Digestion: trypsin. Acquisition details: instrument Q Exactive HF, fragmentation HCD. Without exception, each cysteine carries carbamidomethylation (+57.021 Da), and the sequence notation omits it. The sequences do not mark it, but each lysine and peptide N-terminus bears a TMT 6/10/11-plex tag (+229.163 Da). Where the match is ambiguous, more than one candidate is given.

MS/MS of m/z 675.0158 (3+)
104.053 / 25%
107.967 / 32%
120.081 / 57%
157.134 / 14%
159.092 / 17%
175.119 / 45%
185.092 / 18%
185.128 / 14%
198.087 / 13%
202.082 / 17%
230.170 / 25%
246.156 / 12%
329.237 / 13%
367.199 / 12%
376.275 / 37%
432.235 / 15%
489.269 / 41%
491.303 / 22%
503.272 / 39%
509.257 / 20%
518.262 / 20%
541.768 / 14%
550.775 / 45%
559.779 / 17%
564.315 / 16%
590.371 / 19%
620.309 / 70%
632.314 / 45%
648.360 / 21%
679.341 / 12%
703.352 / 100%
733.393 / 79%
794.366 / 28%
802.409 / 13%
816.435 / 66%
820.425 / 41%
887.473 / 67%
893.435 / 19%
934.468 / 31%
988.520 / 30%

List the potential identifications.
VCMLSNTTAIAEAWAR
Certainty: 0.99

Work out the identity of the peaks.
703.352 y6+ | 733.393 b4+ | 620.309 b3+ | 887.473 y8+ | 816.435 y7+ | 175.119 y1+ | 632.314 y5+ | 820.425 b5+ | 489.269 b2+ | 503.272 y4+ | 934.468 b6+ | 988.520 y9+ | 230.170 tag ion | 104.053 imm M | 202.082 SN internal | 159.092 imm W | 432.235 y3+ | 185.128 AI internal | 157.134 AI-CO internal | 802.409 b5-H2O+ | 329.237 b1+ | 246.156 y2+

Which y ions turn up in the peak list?
y1, y2, y3, y4, y5, y6, y7, y8 and y9.

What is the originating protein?
Tubulin alpha chain (TUBA, A0A1L1WPD3), residues 375 to 390 (shared; other genes: 1).

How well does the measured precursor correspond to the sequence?
That is an error of +1.3 ppm, since the calculated m/z is 675.0149.